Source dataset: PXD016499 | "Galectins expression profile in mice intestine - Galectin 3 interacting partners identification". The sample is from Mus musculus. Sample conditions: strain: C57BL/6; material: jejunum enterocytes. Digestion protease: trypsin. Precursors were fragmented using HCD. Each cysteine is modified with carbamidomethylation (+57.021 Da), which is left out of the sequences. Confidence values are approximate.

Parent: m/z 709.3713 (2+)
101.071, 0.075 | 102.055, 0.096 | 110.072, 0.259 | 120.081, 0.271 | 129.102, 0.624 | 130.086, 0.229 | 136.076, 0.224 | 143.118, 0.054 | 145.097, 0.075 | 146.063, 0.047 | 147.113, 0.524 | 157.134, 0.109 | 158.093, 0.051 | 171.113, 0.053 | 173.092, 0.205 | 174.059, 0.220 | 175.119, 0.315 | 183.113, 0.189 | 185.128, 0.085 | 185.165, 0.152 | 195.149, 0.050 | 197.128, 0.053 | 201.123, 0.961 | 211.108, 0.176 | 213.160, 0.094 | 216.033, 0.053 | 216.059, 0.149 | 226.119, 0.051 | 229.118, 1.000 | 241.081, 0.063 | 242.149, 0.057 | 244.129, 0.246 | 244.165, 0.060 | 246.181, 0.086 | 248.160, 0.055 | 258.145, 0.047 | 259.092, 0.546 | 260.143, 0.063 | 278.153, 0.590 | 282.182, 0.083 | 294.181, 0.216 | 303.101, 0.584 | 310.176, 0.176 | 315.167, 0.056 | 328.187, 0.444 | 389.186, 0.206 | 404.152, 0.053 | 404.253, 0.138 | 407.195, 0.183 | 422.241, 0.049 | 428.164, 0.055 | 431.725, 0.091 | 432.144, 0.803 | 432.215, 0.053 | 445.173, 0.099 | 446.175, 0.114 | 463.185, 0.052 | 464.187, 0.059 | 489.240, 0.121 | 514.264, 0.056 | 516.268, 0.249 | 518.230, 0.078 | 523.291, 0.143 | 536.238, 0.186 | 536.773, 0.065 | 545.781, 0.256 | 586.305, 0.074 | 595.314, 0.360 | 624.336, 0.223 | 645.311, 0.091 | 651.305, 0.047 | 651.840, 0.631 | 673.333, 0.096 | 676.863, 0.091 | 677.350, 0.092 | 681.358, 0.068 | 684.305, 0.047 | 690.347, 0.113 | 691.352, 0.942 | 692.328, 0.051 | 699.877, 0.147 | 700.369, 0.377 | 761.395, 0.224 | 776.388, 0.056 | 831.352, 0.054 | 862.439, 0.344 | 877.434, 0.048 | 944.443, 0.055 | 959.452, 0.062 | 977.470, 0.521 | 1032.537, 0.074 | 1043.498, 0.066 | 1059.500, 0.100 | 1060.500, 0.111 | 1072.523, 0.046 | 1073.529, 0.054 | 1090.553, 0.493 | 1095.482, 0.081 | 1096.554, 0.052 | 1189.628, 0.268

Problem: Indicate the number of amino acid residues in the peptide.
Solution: Residue count: 12.

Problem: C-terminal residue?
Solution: Lysine (K).

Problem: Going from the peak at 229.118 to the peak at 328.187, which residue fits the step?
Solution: The difference is 99.069, which corresponds to valine (V), residue mass 99.068.

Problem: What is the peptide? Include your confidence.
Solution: EVVLDTHTTQFK - 99%

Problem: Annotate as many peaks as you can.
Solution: imm(Q) at 101.071, a1 at 102.055, imm(H) at 110.072, imm(F) at 120.081, y1-H2O at 129.102, y1-NH3 at 130.086, y1 at 147.113, int(VL-CO) at 185.165, a2 at 201.123, b2-H2O at 211.108, int(VL) at 213.160, b2 at 229.118, y2 at 294.181, b3-H2O at 310.176, b3 at 328.187, y3 at 422.241, y7++ at 431.725, y8++ at 489.240, y4 at 523.291, y9-H2O++ at 536.773, y9++ at 545.781, y10-H2O++ at 586.305, y10++ at 595.314, y5 at 624.336, p-H2O++ at 700.369, y6 at 761.395, b7-H2O at 776.388, y7 at 862.439, b8-H2O at 877.434, y8-H2O at 959.452, y8 at 977.470, y9-NH3 at 1073.529, y9 at 1090.553, y10 at 1189.628

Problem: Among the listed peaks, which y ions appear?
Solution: y1, y2, y3, y4, y5, y6, y7, y8, y9 and y10.